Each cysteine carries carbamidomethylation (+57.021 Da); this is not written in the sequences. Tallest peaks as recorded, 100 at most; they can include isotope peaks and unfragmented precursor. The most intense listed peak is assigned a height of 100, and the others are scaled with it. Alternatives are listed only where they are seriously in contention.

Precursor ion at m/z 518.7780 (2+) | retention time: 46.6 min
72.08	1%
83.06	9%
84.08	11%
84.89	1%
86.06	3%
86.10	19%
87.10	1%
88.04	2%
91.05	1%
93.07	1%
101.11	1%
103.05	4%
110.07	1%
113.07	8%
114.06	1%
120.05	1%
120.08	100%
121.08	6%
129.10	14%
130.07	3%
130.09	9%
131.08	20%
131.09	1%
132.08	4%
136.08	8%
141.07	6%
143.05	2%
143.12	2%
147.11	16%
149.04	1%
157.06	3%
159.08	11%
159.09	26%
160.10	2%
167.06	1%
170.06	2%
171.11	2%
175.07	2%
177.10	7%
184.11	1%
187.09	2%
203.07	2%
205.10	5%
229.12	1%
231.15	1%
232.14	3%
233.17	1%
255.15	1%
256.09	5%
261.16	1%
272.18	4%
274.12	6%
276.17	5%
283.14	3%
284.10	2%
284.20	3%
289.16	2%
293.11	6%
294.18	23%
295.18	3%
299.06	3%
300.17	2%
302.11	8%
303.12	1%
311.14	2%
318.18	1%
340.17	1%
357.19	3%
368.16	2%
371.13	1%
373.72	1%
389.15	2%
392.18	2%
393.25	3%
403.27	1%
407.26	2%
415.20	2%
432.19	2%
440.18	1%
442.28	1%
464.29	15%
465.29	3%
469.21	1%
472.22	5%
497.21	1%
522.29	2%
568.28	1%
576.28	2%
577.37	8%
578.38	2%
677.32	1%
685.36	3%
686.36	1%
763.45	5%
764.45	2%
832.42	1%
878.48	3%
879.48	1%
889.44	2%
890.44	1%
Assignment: ASDWIGIFK
Match probability: 0.99
Close rivals: none close
Modifications: none
Formula: C50H73N11O13
Precursor error: +2.4 ppm
Explained intensity: 74%
Bond coverage: 7 of 8
Protein's organism: Homo sapiens
Neutral mass: 1035.541 Da
Cleavage: one end was not made by the enzyme
Order not shown by the fragments: A1-S2
Peak identities:
* 84.08 = K-NH3 immonium
* 86.10 = L/I immonium
* 87.10 = L/I immonium M+1
* 88.04 = D immonium
* 101.11 = K immonium
* 120.08 = F immonium
* 121.08 = F immonium M+1
* 129.10 = y1-H2O
* 130.09 = y1-NH3
* 131.08 = a2
* 131.09 = y1-NH3 M+1
* 141.07 = b2-H2O
* 143.12 = int IG-CO
* 147.11 = y1
* 159.08 = b2
* 159.09 = W immonium
* 160.10 = W immonium M+1
* 171.11 = int IG
* 175.07 = int SD-CO
* 203.07 = int SD
* 233.17 = int IF-CO
* 256.09 = b3-H2O
* 261.16 = int IF
* 272.18 = int WI-CO
* 276.17 = y2-H2O
* 284.20 = int IGI
* 294.18 = y2
* 295.18 = y2 M+1
* 300.17 = int WI
* 302.11 = int DW
* 303.12 = int DW M+1
* 318.18 = int GIF
* 357.19 = int WIG
* 371.13 = int SDW-H2O
* 373.72 = y6-NH3 2+
* 389.15 = int SDW
* 407.26 = y3
* 415.20 = int DWI
* 464.29 = y4
* 465.29 = y4 M+1
* 472.22 = int DWIG
* 577.37 = y5
* 578.38 = y5 M+1
* 763.45 = y6
* 764.45 = y6 M+1
* 878.48 = y7
* 879.48 = y7 M+1

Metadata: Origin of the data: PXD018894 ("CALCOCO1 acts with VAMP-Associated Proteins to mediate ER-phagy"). The sample derives from Homo sapiens. Sample details: strain: Flp-In T-REx HEK293; material: cell lysate; genotype: stable expression of EGFP-CALCOCO1; treatment: bait: EGFP-CALCOCO1; extract: GFP immunoprecipitate. Protease used: trypsin. The peptide ions were fragmented by HCD; the mass spectrometer was Q Exactive.